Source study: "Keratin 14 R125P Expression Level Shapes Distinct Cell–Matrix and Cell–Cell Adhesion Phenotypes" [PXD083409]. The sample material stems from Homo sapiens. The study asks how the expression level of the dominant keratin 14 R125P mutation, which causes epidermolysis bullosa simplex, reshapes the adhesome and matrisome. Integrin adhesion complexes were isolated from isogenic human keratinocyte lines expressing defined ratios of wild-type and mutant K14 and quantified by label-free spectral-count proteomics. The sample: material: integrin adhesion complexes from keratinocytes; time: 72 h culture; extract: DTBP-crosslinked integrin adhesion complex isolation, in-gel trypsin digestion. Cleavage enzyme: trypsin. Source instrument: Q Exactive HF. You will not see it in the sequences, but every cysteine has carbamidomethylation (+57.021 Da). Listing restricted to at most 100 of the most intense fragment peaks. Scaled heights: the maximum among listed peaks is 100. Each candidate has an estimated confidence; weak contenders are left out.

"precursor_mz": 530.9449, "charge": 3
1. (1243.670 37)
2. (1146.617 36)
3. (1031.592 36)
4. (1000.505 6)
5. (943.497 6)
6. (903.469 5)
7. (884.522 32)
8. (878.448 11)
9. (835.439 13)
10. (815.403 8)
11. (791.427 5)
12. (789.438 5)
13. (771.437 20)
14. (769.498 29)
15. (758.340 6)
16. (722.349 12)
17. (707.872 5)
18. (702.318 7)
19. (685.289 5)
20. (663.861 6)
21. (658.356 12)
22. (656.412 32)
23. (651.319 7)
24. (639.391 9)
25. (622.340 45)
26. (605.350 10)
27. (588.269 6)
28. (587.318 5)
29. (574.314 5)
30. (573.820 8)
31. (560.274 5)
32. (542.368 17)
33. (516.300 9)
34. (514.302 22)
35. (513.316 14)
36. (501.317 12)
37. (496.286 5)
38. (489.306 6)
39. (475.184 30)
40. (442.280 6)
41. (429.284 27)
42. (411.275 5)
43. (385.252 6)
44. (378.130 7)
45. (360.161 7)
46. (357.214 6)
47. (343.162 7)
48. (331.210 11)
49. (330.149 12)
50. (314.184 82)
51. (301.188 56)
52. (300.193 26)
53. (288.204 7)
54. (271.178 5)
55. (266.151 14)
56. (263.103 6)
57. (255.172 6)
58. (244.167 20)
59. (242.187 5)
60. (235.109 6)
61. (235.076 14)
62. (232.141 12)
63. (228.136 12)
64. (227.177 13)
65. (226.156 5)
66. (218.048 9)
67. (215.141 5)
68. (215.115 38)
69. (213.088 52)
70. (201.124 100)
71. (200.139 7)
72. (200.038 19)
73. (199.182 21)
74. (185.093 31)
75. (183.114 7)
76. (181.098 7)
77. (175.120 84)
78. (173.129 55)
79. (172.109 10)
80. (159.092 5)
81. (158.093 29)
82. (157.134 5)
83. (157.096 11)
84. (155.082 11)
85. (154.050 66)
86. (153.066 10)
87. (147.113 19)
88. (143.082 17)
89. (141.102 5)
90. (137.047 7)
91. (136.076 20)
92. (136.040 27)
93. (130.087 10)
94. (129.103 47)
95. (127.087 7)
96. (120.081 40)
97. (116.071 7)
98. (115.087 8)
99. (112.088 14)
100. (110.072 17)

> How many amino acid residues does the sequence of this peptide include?
The peptide has 14 residues.

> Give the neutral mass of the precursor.
Multiplying (m/z − 1.00728) by 3 gives a neutral mass of 1589.813 Da.

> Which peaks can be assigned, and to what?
{"y1": 147.113, "y2": 244.167, "y3": 301.188, "y4": 429.284, "y5": 542.368, "y6": 656.412, "y7": 769.498, "y7++": 385.252, "y8": 884.522, "y9": 1031.592, "y9++": 516.300, "y10": 1146.617, "y10++": 573.820, "y11": 1243.670, "y11++": 622.340, "b2": 201.124, "y1-H2O": 129.103, "y1-NH3": 130.087, "y2-H2O": 226.156, "y4-H2O": 411.275, "y6-NH3": 639.391, "b2-H2O": 183.114, "b3-H2O": 330.149, "b7-CH4SO": 758.340, "a2": 173.129, "internal DLN": 343.162, "internal DFD": 378.130, "internal PDFD": 475.184, "internal PDFDL": 588.269, "immonium F": 120.081}

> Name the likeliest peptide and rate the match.
ISM(ox)PDFDLNLKGPK (confidence 0.99)

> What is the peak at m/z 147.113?
The peak at m/z 147.113 is assigned to y1, which represents the last residue (K), charge 1+.

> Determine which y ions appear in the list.
y1, y2, y3, y4, y5, y6, y7, y8, y9, y10 and y11.

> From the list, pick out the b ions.
b2.

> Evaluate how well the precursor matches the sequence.
+0.3 ppm, based on a calculated m/z of 530.9447.